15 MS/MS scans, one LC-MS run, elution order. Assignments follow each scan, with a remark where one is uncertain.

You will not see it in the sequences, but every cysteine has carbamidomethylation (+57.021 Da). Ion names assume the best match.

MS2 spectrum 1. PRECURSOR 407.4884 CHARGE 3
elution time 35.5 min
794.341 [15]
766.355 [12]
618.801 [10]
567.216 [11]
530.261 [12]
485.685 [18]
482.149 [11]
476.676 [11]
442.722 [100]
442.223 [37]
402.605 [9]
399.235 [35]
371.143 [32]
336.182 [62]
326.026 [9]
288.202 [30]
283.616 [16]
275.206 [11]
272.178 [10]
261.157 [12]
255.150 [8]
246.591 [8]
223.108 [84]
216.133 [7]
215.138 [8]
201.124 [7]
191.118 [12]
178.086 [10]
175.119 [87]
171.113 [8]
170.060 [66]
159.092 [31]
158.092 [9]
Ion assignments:
y1: 175.119
y2: 288.202
y6++: 371.143
y8++: 485.685
y9++: 567.216
y1-NH3: 158.092
y3-H2O: 399.235
y8-H2O++: 476.676
a2: 223.108
Putative IDs: {"SYNDDGNEIR plus a calcium ion in place of two protons (+37.947 Da), site not determined": "fairly high, 90%"}
Observed mass: 1219.443 Da

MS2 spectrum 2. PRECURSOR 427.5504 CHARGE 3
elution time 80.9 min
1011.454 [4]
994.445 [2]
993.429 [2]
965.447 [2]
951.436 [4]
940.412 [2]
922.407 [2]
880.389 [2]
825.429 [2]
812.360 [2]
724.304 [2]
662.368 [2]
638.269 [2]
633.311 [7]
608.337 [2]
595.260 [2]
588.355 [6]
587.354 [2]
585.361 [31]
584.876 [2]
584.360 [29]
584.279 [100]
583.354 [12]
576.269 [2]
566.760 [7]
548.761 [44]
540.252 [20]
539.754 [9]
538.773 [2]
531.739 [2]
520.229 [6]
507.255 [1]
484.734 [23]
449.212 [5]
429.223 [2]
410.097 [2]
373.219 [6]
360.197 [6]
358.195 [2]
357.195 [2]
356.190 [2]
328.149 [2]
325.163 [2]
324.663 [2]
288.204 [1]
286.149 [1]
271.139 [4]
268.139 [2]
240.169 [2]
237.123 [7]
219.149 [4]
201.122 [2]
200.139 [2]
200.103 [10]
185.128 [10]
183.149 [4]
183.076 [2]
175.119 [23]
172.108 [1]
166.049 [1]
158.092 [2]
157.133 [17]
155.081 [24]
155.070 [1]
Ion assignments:
y1: 175.119
y3: 360.197
y4: 520.229
y5: 633.311
y7++: 449.212
y8++: 484.734
y9++: 548.761
y10++: 584.279
b2: 185.128
y1-NH3: 158.092
y2-NH3: 286.149
y7-NH3: 880.389
y8-NH3: 951.436
y9-H2O++: 539.754
y9-NH3++: 540.252
a2: 157.133
internal AQ-CO: 172.108
internal AQ: 200.103
internal AQA: 271.139
Putative IDs: {"IAQALELCGQR plus a sodium ion in place of a proton (+21.982 Da), site not determined": "fairly high, 90%"}
Observed mass: 1279.629 Da

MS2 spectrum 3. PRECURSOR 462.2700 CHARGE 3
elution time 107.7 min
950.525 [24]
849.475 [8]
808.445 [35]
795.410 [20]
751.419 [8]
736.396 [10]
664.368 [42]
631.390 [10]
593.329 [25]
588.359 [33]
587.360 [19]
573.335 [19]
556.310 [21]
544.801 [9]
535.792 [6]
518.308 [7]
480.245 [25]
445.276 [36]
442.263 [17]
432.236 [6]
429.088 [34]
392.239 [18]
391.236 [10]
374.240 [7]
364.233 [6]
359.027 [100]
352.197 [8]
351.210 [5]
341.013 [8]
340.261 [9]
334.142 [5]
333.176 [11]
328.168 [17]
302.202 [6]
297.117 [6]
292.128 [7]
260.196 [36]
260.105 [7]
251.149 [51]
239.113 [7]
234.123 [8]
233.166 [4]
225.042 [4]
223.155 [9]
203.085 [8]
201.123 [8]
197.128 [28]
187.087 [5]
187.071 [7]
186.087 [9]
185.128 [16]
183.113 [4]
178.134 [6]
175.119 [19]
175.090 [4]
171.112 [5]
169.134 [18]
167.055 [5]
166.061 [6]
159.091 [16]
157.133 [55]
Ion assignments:
y2: 260.196
y3: 374.240
y4: 445.276
y5: 573.335
y6: 736.396
y7: 849.475
y8: 950.525
b2: 185.128
y5-NH3: 556.310
b5-H2O: 518.308
b6-H2O: 631.390
a2: 157.133
internal LHT: 352.197
internal LLH: 364.233
Putative IDs: {"ALLHTLYQANLK": "high, 99%"}
Observed mass: 1383.788 Da

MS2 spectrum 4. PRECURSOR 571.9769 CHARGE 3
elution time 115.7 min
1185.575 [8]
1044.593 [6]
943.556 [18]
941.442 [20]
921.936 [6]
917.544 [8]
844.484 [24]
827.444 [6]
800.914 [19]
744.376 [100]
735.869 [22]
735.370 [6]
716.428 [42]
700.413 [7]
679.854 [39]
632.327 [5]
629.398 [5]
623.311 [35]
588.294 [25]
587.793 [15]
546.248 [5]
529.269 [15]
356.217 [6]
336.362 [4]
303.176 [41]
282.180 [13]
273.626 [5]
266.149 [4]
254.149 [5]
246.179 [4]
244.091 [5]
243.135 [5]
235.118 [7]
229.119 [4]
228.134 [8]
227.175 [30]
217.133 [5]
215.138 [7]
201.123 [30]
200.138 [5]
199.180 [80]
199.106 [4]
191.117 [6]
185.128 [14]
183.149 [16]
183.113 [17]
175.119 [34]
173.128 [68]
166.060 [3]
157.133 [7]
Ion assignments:
y1: 175.119
y2: 303.176
y10++: 587.793
y11++: 623.311
y12++: 679.854
y13++: 744.376
y14++: 800.914
b2: 227.175
b3: 356.217
y13-H2O++: 735.370
y13-NH3++: 735.869
a2: 199.180
internal IA-CO: 157.133
internal IA: 185.128
internal TP: 199.106
internal LT: 215.138
internal IE: 243.135
internal IAP: 282.180
Putative IDs: {"LIEIAPSPQLTPEQR, carrying a sodium ion in place of a proton (+21.982 Da) at an undetermined site": "fairly high, 90%"}
Observed mass: 1712.909 Da

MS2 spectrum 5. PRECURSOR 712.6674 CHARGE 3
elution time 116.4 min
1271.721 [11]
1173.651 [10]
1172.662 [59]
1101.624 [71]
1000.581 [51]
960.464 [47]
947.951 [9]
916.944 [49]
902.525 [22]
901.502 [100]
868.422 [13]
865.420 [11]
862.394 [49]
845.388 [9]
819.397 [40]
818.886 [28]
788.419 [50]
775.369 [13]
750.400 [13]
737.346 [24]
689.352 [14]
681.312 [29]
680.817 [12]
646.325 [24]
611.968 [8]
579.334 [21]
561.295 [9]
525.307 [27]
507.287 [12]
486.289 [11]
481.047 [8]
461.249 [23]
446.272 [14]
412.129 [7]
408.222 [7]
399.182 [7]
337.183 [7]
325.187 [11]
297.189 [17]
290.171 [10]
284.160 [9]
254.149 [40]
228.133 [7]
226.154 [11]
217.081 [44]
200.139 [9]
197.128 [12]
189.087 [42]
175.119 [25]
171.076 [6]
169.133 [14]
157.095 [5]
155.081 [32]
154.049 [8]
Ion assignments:
y1: 175.119
y5: 579.334
y5++: 290.171
y7: 750.400
y8: 865.420
y13++: 680.817
y14++: 737.346
y15++: 818.886
y16++: 868.422
y17++: 916.944
y18++: 960.464
b2: 217.081
a2: 189.087
internal SPV: 284.160
Putative IDs: {"SESPVYLGLSSEDGNPHLGR with a sodium ion in place of a proton (+21.982 Da); the site is not settled": "fairly high, 90%"}
Observed mass: 2134.980 Da

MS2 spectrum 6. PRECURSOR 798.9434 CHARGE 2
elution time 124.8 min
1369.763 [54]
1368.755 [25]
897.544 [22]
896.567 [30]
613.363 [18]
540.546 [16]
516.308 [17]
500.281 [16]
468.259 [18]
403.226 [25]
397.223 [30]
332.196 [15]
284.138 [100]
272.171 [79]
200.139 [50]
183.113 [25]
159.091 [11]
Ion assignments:
y2: 272.171
y4: 500.281
y5: 613.363
y8: 896.567
y13: 1368.755
a2: 200.139
y13 isotope: 1369.763
Putative IDs: {"QVGADTQVIAIVEPR isolated at M+1": "fairly high, 90%"}
Observed mass: 1595.872 Da (M+1 peak)

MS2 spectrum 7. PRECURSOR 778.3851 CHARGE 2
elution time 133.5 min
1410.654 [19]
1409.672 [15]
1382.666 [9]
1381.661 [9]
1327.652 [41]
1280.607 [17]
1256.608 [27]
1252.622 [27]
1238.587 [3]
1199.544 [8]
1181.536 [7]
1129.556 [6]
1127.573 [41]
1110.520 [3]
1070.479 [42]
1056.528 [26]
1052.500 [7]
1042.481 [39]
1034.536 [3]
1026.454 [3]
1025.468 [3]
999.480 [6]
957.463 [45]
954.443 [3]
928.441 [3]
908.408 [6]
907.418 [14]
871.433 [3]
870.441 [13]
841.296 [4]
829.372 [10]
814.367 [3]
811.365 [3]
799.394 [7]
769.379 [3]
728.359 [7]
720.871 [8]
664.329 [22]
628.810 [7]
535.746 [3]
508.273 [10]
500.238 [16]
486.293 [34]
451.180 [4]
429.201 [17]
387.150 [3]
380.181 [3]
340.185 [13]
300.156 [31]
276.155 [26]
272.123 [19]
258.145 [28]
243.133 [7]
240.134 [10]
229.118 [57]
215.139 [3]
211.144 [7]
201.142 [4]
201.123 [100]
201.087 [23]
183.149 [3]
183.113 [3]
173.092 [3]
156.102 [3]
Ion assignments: nothing assigned
Putative IDs: unknown
Observed mass: 1554.756 Da

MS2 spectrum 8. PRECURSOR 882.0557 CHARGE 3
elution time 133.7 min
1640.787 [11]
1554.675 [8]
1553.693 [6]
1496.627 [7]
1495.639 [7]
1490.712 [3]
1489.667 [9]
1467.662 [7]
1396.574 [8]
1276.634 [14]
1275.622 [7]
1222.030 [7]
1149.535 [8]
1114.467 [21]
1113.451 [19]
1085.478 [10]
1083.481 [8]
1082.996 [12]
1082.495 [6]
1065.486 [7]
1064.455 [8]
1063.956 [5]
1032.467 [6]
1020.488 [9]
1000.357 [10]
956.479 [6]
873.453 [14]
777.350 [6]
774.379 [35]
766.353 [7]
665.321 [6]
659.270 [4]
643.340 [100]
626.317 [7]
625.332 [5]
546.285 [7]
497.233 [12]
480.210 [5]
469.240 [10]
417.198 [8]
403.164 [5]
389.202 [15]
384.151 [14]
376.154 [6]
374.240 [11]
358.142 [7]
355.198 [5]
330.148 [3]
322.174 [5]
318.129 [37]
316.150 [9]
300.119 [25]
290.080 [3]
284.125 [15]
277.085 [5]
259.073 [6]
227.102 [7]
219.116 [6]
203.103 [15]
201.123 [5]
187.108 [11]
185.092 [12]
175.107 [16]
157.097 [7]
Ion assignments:
y3: 374.240
y5: 546.285
y6: 643.340
y6++: 322.174
y7: 774.379
y8: 873.453
y9: 1020.488
y10: 1149.535
y14: 1553.693
y14++: 777.350
y19++: 1063.956
y20++: 1114.467
b2: 203.103
b3: 318.129
b4: 417.198
b13: 1396.574
b14: 1495.639
y6-H2O: 625.332
y6-NH3: 626.317
b2-H2O: 185.092
b3-H2O: 300.119
a2: 175.107
a4: 389.202
internal GV: 157.097
internal VT: 201.123
internal EM[+15.9949]-H2O: 259.073
internal EM[+15.9949]: 277.085
internal CE: 290.080
internal TDV: 316.150
internal VEM[+15.9949]-H2O: 358.142
internal VEM[+15.9949]: 376.154
internal PGDN: 384.151
internal CEL: 403.164
internal PGDNI: 497.233
y19++ isotope: 1064.455
Putative IDs: {"TTDVTGNCELPEGVEM[+15.9949]VMPGDNIK + a sodium ion in place of a proton (+21.982 Da) (site open)": "fairly high, 90%"}
Observed mass: 2643.145 Da

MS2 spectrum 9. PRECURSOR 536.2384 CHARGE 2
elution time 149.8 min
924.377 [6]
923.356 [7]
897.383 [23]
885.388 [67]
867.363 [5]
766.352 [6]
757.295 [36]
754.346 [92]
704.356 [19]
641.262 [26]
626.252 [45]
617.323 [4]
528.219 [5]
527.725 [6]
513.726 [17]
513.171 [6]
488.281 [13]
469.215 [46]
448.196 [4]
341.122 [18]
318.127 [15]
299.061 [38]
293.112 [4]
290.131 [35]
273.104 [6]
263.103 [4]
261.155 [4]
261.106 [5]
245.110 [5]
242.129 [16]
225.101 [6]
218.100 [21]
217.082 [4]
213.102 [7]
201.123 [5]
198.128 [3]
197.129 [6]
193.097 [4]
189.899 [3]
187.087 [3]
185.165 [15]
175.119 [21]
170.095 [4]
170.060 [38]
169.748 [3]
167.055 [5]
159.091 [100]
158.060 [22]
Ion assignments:
y3: 261.155
y6: 641.262
y7: 754.346
y8: 885.388
b2: 318.127
a2: 290.131
parent-NH3++: 527.725
imm W: 159.091
Putative IDs: {"WMLGDWGGK and a sodium ion in place of a proton (+21.982 Da), position not fixed by the fragments": "fairly high, 90%"}
Observed mass: 1070.462 Da

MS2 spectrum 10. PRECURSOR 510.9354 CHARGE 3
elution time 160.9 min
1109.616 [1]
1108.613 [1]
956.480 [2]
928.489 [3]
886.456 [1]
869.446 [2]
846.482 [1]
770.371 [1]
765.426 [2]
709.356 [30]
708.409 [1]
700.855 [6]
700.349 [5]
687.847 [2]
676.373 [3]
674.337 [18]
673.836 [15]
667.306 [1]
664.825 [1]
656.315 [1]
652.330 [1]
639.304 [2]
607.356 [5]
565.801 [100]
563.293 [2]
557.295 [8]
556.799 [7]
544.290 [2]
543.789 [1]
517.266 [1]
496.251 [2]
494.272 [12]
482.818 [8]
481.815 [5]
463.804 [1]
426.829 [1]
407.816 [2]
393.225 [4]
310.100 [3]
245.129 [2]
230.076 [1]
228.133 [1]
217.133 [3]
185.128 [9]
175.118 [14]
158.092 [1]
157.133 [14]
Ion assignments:
y1: 175.118
y3: 393.225
y4: 494.272
y5: 607.356
y6: 708.409
y7: 765.426
y10: 1108.613
y12++: 673.836
y13++: 709.356
b2: 185.128
b6: 667.306
y1-NH3: 158.092
y8-H2O: 846.482
y13-H2O++: 700.349
a2: 157.133
internal ATD[+21.9819]: 310.100
y12++ isotope: 674.337
y13-H2O++ isotope: 700.855
y10 isotope: 1109.616
Putative IDs: {"IATDPFVGTLTFAR plus a sodium ion in place of a proton (+21.982 Da), site not determined": "fairly high, 90%"}
Observed mass: 1529.784 Da

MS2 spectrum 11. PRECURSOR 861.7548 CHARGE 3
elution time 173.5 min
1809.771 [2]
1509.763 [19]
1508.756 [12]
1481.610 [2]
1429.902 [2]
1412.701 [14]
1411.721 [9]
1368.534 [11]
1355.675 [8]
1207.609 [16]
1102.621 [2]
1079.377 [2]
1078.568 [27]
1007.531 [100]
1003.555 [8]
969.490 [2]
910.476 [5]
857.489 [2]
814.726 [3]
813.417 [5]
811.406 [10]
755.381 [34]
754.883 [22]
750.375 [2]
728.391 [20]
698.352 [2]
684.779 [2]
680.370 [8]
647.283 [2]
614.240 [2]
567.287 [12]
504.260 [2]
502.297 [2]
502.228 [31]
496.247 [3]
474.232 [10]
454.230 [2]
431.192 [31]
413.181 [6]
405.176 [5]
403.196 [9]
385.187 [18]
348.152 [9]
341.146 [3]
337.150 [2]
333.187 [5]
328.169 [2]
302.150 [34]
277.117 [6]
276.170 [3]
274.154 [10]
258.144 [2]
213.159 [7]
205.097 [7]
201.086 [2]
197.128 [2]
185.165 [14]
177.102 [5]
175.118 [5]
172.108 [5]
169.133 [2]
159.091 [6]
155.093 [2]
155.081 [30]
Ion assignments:
y4: 502.297
y6: 728.391
y8: 1003.555
y9: 1102.621
y13++: 813.417
b7: 647.283
b13: 1368.534
y2-NH3: 258.144
imm W: 159.091
Putative IDs: {"AAFGDNAPVDSWDLVFKPENIQK with a sodium ion in place of a proton (+21.982 Da); the site is not settled": "low, 40%"}
Observed mass: 2582.243 Da

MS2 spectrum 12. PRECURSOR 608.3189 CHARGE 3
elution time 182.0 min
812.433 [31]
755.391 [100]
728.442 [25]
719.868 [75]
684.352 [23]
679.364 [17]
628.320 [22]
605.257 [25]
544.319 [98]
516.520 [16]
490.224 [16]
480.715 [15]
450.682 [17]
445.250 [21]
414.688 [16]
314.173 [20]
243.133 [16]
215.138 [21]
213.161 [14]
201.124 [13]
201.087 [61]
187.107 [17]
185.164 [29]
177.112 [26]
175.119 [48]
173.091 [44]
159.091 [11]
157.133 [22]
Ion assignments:
y1: 175.119
y4: 445.250
y5: 544.319
y7: 728.442
y13++: 684.352
y14++: 719.868
y15++: 755.391
b2: 201.087
b3: 314.173
a2: 173.091
internal IV-CO: 185.164
internal IV: 213.161
internal EI-CO: 215.138
internal EI: 243.133
Putative IDs: {"AEIAALGDNFAAIVAQAR with a sodium ion in place of a proton (+21.982 Da) (unlocalised)": "low, 40%"}
Observed mass: 1821.935 Da

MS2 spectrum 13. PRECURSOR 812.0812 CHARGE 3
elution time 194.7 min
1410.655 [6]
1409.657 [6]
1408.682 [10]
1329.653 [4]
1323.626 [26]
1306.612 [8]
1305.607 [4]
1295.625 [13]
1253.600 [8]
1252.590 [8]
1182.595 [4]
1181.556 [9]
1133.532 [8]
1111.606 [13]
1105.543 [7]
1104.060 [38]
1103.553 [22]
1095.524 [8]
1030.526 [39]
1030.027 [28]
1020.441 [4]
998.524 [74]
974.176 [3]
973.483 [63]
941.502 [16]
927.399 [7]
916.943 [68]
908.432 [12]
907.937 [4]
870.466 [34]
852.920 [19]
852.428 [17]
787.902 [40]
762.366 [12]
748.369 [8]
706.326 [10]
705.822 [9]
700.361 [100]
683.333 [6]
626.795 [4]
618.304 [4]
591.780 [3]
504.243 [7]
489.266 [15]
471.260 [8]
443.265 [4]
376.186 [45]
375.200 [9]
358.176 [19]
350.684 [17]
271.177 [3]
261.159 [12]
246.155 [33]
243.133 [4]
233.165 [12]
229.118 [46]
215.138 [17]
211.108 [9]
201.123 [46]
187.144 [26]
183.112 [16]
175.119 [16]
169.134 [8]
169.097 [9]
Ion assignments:
y1: 175.119
y2: 246.155
y3: 375.200
y4: 504.243
y6: 700.361
y6++: 350.684
y8: 870.466
y9: 941.502
y9++: 471.260
y10: 998.524
y11: 1111.606
y17++: 852.428
y18++: 916.943
y19++: 973.483
y20++: 1030.027
y21++: 1103.553
b2: 229.118
b3: 376.186
b4: 489.266
b10: 1181.556
b11: 1252.590
b12: 1323.626
y6-NH3: 683.333
y18-H2O++: 907.937
y18-NH3++: 908.432
b2-H2O: 211.108
b3-H2O: 358.176
b12-H2O: 1305.607
a2: 201.123
a12: 1295.625
internal IE-CO: 215.138
internal FL-CO: 233.165
internal IE: 243.133
internal FL: 261.159
y20++ isotope: 1030.526
y21++ isotope: 1104.060
b11 isotope: 1253.600
Putative IDs: {"EVFLIEEPMAAAIGAGLPVEEAR and a sodium ion in place of a proton (+21.982 Da), position not fixed by the fragments": "fairly high, 90%"}
Observed mass: 2433.222 Da

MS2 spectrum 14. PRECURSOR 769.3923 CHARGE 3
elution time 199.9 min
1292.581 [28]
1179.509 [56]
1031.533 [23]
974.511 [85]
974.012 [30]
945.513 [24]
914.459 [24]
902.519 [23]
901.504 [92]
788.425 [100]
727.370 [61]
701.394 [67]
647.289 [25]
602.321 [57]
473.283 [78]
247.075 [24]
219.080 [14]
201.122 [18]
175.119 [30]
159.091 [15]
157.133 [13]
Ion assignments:
y4: 473.283
y5: 602.321
y6: 701.394
y7: 788.425
y8: 901.504
y18++: 974.012
b2: 247.075
b12: 1292.581
a2: 219.080
internal LS: 201.122
Putative IDs: {"MDLGPASQEVELLLSVEGIRQ with a sodium ion in place of a proton (+21.982 Da) (unlocalised)": "fairly high, 90%"}
Observed mass: 2305.155 Da

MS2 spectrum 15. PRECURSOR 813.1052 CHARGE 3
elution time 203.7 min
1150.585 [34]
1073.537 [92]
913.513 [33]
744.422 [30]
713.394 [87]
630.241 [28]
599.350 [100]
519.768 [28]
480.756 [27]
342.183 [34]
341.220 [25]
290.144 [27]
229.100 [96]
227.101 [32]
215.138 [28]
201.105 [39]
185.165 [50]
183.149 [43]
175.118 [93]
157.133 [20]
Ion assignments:
y1: 175.118
y2: 290.144
y5: 599.350
y6: 713.394
y8: 913.513
y9: 1073.537
a2: 185.165
internal PM-CO: 201.105
internal PE: 227.101
internal PM: 229.100
internal IPM: 342.183
Putative IDs: {"VIPMLPEVLSNGLCSLNPLVDR isolated at M+1": "fairly high, 90%"}
Observed mass: 2436.294 Da (M+1 peak)

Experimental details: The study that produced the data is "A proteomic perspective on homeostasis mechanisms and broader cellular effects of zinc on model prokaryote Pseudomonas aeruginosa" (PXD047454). Taxon: Pseudomonas aeruginosa PAO1. Cell pellets lysed in HEPES/SDS, benzonase, DTT/iodoacetamide, magnetic bead (SP3-like) clean-up, trypsin digestion; C18 nanoLC 240-min gradient on Q Exactive, DDA top10 and DIA 24 m/z windows. Sample details: material: cells; medium: M9 minimal medium; time: 16 h (mid-log phase). The protease here was trypsin. MS/MS acquired on Q Exactive.